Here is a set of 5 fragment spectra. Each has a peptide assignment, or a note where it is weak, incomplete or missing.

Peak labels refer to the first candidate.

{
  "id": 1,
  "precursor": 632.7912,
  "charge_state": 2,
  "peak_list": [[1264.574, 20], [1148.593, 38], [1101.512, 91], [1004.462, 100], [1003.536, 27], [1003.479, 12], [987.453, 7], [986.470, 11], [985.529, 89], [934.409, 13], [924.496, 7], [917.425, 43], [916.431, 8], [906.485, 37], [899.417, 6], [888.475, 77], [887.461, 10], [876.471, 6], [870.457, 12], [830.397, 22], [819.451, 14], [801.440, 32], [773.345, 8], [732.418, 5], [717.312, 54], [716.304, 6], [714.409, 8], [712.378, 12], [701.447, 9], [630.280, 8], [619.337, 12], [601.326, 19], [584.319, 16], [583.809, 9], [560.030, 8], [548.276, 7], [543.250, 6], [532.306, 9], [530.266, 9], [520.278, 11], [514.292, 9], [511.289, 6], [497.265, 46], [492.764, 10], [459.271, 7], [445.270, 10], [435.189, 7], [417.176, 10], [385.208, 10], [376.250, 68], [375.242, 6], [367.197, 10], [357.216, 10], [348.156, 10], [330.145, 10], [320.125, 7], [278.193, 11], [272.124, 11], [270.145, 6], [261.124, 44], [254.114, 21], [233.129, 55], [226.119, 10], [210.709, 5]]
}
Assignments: y3 = 376.25, y4 = 543.25, y5 = 630.28, y6 = 717.31, y7 = 830.40, y8 = 917.43, y9 = 1004.46, y10 = 1101.51, b2 = 261.12, b3 = 348.16, b4 = 435.19, b5 = 548.28, y4-H3PO4 = 445.27, y5-H3PO4 = 532.31, y6-H3PO4 = 619.34, y7-H3PO4 = 732.42, y8-H3PO4 = 819.45, y8-H2O = 899.42, y9-H3PO4 = 906.49, y10-H3PO4 = 1003.54, b3-H2O = 330.15, b4-H2O = 417.18, b5-H2O = 530.27, a2 = 233.13, a5 = 520.28, precursor-H3PO4^2 = 583.81, precursor = 1264.57, internal PQ = 226.12, internal PSS-H2O = 254.11, internal PSS = 272.12, internal PSSI = 385.21
Proposed peptide: YPSSISSS[Phospho]PQK[Label:2H(4)]
Match probability: 98%

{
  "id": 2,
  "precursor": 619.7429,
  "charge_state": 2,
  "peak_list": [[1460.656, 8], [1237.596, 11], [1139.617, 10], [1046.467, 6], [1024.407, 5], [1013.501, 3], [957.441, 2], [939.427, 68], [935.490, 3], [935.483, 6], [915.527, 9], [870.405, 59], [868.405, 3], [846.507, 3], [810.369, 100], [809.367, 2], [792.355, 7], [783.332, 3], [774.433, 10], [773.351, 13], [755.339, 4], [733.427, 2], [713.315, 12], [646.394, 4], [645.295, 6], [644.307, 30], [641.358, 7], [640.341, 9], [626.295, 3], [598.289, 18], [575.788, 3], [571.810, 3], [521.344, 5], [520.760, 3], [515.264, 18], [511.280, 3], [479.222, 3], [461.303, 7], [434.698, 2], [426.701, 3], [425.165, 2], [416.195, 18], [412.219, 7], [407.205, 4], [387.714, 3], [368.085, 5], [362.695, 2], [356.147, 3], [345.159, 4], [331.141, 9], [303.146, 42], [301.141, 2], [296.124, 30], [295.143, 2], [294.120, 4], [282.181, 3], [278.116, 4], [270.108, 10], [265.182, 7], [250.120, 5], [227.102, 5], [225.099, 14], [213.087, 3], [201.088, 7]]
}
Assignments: y6 = 598.29, y7 = 713.32, y8 = 810.37, y9 = 957.44, y9^2 = 479.22, y8-H2O = 792.36, y9-H2O = 939.43, b4-H3PO4 = 331.14, internal PDG = 270.11
Proposed peptide: GS[Phospho]GFPDGEGSSR[Label:13C(6)]
Match probability: 85%

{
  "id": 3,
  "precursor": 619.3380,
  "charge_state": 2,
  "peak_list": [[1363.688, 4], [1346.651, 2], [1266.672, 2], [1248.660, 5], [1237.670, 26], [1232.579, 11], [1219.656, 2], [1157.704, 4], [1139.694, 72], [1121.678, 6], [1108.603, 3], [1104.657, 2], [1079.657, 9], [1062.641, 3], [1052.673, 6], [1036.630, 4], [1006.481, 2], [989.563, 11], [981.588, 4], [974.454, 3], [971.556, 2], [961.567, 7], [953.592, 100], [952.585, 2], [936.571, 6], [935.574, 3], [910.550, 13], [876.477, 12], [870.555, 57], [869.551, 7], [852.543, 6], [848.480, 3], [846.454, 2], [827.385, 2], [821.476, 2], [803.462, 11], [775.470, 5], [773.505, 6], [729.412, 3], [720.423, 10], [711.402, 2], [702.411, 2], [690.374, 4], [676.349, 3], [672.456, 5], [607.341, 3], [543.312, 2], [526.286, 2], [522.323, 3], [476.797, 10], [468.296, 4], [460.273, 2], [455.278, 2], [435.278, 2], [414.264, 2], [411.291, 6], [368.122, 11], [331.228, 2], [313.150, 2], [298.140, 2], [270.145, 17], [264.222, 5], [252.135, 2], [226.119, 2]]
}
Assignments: y2 = 264.22, y3 = 411.29, y5 = 672.46, y6 = 773.51, y7 = 870.56, y8^2 = 526.29, b3 = 368.12, b7 = 827.39, b8 = 974.45, y4-H2O = 522.32, y7-H2O = 852.54, y8-H3PO4 = 953.59, b3-H3PO4 = 270.15, b7-H3PO4 = 729.41, b8-H3PO4 = 876.48, b9-H3PO4 = 989.56, precursor = 1237.67, internal PTK[Label:2H(4)] = 331.23, internal PTK[Label:2H(4)]E = 460.27, internal PTK[Label:2H(4)]EF = 607.34, internal PTK[Label:2H(4)]EFL = 720.42
Proposed peptide: SVT[Phospho]PTK[Label:2H(4)]EFLK[Label:2H(4)]
Match probability: 98%

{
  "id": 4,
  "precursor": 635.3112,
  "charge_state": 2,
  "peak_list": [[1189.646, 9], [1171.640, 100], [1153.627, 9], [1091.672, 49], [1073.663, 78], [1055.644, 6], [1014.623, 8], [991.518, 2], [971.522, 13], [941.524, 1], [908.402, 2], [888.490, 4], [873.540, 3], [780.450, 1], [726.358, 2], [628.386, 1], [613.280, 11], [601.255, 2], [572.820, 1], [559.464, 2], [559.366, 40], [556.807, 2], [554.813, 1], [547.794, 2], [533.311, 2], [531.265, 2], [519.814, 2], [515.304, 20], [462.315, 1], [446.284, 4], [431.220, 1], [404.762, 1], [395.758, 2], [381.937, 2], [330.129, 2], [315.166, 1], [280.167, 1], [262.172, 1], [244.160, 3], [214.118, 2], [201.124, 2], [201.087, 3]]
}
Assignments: y4 = 462.32, y5 = 559.37, y6 = 726.36, y7 = 888.49, b2 = 201.12, y6-H3PO4 = 628.39, y7-H3PO4^2 = 395.76, y8-H3PO4 = 971.52, b4-H3PO4 = 446.28, b5-H3PO4 = 613.28, b9-H3PO4 = 991.52
Proposed peptide: SLT[Phospho]R[Label:13C(6)]S[Phospho]PPAIR[Label:13C(6)]
Match probability: 95%

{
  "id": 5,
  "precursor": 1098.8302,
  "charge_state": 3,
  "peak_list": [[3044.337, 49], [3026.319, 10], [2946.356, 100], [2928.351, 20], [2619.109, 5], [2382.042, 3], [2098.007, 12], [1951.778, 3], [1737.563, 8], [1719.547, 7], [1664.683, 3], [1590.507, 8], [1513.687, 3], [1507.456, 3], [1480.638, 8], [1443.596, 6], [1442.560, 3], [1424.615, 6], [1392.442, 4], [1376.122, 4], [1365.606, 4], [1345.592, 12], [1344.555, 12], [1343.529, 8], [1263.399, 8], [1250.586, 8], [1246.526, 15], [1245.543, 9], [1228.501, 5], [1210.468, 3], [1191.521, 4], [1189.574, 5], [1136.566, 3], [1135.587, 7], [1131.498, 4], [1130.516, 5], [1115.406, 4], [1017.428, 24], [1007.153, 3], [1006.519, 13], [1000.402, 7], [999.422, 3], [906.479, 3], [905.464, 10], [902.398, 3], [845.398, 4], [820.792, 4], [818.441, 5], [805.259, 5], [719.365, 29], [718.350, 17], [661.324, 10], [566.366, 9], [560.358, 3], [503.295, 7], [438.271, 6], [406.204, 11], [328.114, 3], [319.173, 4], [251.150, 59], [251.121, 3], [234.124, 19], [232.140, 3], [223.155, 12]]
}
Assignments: y4 = 503.30, y6 = 719.37, y7 = 818.44, y8 = 905.46, y9 = 1006.52, y11 = 1250.59, y12 = 1365.61, y13 = 1480.64, y25^2 = 1424.62, y27 = 3044.34, b2 = 251.15, b5 = 560.36, y15-H3PO4 = 1664.68, y27-H3PO4 = 2946.36, y27-H2O = 3026.32, y27-H2O^2 = 1513.69, a2 = 223.16, internal PVLQ = 438.27, internal PVLQK = 566.37
Proposed peptide: LHPVLQKPSVFGNDS[Phospho]DDDDETSVSESLQR
Match probability: 60%
Alternatives: LHPVLQKPS[Phospho]VFGNDSDDDDETSVSESLQR (prob. 25%)

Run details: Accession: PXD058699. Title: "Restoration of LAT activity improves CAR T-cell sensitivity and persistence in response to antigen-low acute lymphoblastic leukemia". Sample species: Homo sapiens. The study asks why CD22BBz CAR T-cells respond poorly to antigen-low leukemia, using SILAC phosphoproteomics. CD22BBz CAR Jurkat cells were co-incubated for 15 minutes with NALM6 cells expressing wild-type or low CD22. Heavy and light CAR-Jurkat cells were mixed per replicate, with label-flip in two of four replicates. Peptides were generated by digestion with trypsin. Acquisition was done on Q Exactive HF-X. Fragments with a clear isotope pattern were recalculated as singly charged ions.